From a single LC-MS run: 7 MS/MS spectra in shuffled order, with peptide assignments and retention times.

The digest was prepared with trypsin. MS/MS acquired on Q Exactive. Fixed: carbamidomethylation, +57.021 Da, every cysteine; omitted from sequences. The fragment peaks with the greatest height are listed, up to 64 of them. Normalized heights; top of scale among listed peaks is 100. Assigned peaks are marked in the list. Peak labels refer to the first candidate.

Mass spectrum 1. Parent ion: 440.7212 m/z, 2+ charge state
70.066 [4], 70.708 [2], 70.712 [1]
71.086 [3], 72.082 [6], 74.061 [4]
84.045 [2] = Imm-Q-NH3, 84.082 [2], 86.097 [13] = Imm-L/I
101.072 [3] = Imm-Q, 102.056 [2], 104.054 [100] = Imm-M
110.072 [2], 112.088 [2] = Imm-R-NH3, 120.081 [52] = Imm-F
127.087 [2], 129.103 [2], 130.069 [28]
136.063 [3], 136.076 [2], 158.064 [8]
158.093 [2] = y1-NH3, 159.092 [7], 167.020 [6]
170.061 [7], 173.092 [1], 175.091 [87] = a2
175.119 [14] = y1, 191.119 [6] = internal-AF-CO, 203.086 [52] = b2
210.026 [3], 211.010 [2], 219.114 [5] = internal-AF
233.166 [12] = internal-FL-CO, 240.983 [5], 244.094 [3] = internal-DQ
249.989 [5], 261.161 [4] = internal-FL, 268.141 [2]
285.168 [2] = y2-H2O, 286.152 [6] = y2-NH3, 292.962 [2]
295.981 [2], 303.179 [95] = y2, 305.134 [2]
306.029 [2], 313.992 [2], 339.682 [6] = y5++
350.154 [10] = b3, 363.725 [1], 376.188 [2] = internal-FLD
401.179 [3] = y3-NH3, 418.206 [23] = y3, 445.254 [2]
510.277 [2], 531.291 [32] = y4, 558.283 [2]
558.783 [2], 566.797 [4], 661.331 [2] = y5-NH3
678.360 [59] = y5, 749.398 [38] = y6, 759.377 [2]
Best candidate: MAFLDQR (confidence 99%)
Eluted at 69.0 min

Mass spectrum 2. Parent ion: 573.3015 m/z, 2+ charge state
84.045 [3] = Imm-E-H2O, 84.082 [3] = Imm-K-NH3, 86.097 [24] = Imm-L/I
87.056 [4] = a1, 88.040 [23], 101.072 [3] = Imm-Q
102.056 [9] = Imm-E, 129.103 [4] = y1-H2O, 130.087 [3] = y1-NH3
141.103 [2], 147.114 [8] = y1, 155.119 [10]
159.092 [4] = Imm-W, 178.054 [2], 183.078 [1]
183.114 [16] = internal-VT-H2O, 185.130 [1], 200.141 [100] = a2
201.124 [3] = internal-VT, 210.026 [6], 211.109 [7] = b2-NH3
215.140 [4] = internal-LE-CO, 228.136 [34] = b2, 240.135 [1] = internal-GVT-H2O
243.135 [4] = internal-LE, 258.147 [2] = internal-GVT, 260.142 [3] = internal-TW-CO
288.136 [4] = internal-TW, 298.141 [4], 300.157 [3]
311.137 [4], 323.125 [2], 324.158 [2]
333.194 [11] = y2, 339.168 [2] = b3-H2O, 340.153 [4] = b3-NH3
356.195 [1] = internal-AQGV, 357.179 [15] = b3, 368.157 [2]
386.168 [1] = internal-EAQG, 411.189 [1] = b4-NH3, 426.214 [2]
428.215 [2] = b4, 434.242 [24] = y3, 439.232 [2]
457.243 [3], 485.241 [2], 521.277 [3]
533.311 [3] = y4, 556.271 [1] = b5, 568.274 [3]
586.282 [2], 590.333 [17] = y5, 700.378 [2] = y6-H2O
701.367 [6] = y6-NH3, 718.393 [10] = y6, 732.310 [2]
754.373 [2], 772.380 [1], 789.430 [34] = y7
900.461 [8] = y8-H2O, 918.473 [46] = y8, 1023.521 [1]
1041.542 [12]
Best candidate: NLEAQGVTWK (confidence 99%)
Eluted at 66.0 min

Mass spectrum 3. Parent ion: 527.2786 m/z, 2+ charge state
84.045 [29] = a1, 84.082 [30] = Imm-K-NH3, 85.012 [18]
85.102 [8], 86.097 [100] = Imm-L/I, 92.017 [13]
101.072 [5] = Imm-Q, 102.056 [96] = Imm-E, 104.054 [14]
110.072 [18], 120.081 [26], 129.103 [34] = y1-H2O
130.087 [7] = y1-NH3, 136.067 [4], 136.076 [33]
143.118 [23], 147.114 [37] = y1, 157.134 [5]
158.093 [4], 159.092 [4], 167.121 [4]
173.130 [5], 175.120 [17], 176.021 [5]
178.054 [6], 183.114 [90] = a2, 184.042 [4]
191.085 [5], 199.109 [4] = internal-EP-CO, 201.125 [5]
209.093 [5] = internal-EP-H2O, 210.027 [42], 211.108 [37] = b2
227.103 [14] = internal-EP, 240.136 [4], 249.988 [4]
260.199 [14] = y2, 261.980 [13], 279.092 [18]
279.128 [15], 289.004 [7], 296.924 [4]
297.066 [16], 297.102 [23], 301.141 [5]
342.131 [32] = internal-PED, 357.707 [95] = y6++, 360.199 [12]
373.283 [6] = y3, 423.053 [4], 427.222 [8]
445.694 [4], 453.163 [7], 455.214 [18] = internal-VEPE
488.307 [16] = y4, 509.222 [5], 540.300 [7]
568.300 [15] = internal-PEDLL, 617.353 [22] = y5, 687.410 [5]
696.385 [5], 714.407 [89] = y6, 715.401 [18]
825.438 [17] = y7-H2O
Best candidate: [Gln->pyro-Glu]-QVEPEDLLK (confidence 99%)
Eluted at 107.8 min

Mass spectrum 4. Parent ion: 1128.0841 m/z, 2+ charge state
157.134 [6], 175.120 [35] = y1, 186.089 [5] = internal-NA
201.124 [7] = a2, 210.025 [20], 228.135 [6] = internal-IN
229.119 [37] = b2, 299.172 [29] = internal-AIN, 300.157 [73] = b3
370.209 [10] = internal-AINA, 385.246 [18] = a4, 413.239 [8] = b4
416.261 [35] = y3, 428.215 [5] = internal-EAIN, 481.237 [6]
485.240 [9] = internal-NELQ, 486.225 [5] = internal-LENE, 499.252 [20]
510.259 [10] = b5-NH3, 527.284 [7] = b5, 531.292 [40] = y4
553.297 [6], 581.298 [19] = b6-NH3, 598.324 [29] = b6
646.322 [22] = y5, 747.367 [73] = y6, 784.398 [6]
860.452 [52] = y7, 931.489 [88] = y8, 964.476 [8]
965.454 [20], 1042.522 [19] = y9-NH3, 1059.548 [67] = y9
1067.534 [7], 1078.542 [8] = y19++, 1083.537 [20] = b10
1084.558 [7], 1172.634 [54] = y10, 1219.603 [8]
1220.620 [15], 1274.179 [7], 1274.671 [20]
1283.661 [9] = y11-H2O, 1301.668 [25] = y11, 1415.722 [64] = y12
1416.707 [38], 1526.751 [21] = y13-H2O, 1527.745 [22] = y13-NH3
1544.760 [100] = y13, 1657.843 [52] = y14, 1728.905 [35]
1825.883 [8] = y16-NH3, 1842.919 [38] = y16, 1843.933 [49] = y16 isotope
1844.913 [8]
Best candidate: VEAINALENELQALTDDQLR (confidence 99%)
Eluted at 127.5 min

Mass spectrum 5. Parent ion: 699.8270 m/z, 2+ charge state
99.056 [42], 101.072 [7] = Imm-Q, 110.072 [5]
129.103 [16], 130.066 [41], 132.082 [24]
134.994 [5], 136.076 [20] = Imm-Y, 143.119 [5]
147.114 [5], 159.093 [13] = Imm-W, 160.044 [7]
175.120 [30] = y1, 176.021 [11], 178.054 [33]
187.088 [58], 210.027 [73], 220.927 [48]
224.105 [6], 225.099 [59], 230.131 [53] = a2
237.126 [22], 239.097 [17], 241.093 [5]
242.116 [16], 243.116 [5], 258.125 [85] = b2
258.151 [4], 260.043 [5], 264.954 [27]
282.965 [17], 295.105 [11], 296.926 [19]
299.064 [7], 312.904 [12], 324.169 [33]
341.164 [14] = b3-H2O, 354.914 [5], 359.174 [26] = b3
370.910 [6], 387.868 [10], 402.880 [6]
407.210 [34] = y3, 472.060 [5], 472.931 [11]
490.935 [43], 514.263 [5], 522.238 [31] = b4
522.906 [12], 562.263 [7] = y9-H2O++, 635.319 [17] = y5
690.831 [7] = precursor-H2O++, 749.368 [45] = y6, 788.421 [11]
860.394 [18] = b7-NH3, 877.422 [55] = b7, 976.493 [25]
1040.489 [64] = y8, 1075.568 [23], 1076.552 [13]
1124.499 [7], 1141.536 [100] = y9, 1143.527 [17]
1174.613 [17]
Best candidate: AWTYQNIDTMR (confidence 99%)
Eluted at 83.8 min

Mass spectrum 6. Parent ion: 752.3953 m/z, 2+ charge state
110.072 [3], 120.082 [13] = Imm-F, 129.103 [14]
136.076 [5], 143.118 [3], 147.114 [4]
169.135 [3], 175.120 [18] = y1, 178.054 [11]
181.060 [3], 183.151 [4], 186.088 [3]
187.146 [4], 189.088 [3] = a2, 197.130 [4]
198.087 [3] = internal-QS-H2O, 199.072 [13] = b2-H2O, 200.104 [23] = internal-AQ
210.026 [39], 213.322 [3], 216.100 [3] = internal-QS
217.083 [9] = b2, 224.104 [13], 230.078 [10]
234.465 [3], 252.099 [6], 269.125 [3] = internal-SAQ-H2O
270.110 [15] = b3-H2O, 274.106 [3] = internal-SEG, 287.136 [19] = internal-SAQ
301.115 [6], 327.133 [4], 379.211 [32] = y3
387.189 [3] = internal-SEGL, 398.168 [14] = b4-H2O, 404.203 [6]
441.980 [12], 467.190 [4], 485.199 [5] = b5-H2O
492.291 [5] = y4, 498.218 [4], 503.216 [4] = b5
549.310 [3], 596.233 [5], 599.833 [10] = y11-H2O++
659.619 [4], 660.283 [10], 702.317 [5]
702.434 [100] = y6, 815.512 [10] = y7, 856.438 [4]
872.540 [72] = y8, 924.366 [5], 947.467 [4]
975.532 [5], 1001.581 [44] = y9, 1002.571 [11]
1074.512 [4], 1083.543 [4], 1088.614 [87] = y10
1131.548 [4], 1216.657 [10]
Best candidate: ESAQSEGLPLIGFR (confidence 99%)
Eluted at 104.5 min

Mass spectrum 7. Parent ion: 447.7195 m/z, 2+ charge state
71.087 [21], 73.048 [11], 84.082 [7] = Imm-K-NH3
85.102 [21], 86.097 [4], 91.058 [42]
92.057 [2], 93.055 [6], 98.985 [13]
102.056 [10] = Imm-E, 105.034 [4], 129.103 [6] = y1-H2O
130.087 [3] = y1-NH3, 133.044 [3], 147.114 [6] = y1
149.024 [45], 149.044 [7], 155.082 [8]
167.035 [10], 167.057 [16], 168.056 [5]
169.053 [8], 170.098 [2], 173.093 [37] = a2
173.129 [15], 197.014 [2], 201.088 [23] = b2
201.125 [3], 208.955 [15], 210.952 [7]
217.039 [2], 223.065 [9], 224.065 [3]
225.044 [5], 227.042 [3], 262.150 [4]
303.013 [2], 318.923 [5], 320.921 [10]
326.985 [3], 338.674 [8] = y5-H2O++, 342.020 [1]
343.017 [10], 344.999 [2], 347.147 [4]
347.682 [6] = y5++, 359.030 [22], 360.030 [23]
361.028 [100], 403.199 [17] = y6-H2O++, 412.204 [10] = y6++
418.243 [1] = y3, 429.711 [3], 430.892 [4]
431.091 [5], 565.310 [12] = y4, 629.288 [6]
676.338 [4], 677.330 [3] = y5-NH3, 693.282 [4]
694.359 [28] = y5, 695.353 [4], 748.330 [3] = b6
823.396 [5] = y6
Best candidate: AEEFRDK (confidence 99%)
Eluted at 18.0 min